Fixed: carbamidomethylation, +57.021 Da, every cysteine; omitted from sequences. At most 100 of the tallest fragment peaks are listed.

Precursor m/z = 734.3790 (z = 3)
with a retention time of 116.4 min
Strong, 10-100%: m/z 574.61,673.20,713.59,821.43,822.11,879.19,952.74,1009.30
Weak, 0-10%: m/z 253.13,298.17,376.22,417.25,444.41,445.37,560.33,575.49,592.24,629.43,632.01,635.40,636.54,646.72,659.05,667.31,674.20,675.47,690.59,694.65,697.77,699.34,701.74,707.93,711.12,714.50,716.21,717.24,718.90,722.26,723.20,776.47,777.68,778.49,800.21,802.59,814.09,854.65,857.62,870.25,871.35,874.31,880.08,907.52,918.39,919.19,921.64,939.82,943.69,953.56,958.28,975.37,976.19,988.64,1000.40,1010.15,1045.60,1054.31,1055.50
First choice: ALIFDSEYDPYRGVISSIR (confidence 99%)
PTMs: none | Molecular formula: C100H153N25O31 | Calculated mass: 2200.1164 Da | Intensity explained: 66% | Cleavages seen: 8 of 18 | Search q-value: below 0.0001 | Protein: Elongation factor 4 (lepA, A6QHC7) | Residues: 202-220 | Measured neutral mass: 2200.115 Da | Order not fixed by the main ion series: A1-L2, S6-E7, P10-V14, I15-R19
Peaks accounted for: 574.61: y_10++; 632.01: y_11++; 713.59: y_12++; 821.43: y_14++; 879.19: y_15++; 952.74: y_16++; 1009.30: y_17++; 673.20: y_17+++; 298.17: b_3; 814.09: b_14++

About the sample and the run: Material from Staphylococcus aureus subsp. aureus str. Newman was analysed. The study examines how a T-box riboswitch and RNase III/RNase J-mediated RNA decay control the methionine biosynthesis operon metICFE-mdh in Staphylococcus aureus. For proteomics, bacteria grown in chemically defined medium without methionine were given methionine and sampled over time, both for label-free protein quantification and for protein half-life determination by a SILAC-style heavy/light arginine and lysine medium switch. Enzyme used for proteolysis: trypsin. The data were collected using CID fragmentation. Fragments were measured at unit resolution, so match them within 0.5 m/z.